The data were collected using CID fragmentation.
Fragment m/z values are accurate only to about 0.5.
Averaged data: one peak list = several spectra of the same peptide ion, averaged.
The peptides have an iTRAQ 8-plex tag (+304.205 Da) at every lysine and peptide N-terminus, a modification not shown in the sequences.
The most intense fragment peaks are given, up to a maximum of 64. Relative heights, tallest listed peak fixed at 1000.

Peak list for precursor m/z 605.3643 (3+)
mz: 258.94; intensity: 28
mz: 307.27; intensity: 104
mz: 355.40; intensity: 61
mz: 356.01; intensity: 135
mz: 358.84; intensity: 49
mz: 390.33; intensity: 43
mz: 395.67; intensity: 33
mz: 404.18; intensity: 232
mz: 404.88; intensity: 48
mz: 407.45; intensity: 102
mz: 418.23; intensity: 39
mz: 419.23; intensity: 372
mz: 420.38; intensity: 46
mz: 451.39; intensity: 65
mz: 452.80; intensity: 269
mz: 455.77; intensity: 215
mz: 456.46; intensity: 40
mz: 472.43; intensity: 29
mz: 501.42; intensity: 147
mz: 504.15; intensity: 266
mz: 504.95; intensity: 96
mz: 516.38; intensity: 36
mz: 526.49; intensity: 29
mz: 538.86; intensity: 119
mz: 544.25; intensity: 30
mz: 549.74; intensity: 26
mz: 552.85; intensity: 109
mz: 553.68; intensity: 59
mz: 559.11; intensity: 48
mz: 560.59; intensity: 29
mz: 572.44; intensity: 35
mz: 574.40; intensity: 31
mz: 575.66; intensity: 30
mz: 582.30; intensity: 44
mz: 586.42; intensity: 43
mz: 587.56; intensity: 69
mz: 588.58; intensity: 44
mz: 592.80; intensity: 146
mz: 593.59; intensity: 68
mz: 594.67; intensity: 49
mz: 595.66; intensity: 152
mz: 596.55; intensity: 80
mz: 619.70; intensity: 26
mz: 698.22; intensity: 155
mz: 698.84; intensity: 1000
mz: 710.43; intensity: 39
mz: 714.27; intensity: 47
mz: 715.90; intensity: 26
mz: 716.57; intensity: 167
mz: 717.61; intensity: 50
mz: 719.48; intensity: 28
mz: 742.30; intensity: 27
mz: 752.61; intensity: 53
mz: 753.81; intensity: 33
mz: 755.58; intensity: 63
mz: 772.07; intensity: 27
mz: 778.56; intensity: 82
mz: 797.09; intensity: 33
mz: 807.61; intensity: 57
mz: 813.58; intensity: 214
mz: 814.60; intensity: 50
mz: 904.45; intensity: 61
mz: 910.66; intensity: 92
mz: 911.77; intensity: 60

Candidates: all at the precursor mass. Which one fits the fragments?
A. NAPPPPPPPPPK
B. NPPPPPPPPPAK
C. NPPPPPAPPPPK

Choice B, NPPPPPPPPPAK. Matched b and y ions stand at 6 for A, 16 for B and 13 for C.

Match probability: 99%
Marked peaks: [(451.39, "y1+"), (716.57, "y4+"), (813.58, "y5+"), (407.45, "y5++"), (910.66, "y6+"), (455.77, "y6++"), (552.85, "y8++"), (698.84, "y11++"), (419.23, "b1+"), (516.38, "b2+"), (307.27, "b3++"), (710.43, "b4+"), (356.01, "b4++"), (807.61, "b5+"), (452.80, "b6++"), (501.42, "b7++"), (420.38, "b1+ isotope"), (717.61, "y4+ isotope"), (814.60, "y5+ isotope"), (911.77, "y6+ isotope")]